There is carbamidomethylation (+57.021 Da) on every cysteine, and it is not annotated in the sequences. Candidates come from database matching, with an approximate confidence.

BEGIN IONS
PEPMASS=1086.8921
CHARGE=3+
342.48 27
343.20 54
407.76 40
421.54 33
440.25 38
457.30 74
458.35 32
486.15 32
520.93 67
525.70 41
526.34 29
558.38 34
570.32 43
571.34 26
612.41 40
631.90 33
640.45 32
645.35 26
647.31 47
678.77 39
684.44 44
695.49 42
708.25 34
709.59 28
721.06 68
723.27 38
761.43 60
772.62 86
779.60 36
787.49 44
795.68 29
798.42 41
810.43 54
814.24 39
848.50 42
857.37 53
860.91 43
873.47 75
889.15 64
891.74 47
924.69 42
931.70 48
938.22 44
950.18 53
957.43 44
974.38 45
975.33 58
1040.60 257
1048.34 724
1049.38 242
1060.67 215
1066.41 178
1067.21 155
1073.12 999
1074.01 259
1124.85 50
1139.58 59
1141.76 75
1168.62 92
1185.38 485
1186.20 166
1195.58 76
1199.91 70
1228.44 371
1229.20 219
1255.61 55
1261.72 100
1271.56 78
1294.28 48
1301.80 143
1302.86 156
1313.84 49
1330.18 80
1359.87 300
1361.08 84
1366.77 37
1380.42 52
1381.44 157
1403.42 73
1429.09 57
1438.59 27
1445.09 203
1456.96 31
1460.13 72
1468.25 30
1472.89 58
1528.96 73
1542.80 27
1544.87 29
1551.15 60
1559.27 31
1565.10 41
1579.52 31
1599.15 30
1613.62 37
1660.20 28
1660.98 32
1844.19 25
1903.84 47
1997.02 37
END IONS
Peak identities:
343.20	y3
1040.60	y9
1139.58	y10
1472.89	y12
772.62	y13^2
1048.34	y19^2
1228.44	y22^2
1301.80	y23^2
1261.72	b11
1060.67	b19^2
787.49	b7-17
873.47	b8-18
ID: (carb)-ISGIKDFSWSPGGNIIAFWVPEDKDIPAR (prob. 0.75) / ISGIK(carb)DFSWSPGGNIIAFWVPEDKDIPAR (prob. 0.10) / another sequence or form (prob. 0.15)

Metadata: The study's record names Homo sapiens and Mus musculus. Polysome or detergent-resistant aggregate proteins precipitated with methanol-chloroform, reduced, alkylated and trypsin digested in urea. Peptides were separated by nanoLC on a C18 EASY-Spray column and analysed by data-dependent MS/MS on a Q Exactive Plus or Orbitrap Elite. Experimental condition: method: CID, ion trap MS/MS peak list (MaxQuant). The peptides result from digestion with trypsin. Expect fragment mass errors of up to 0.5 m/z.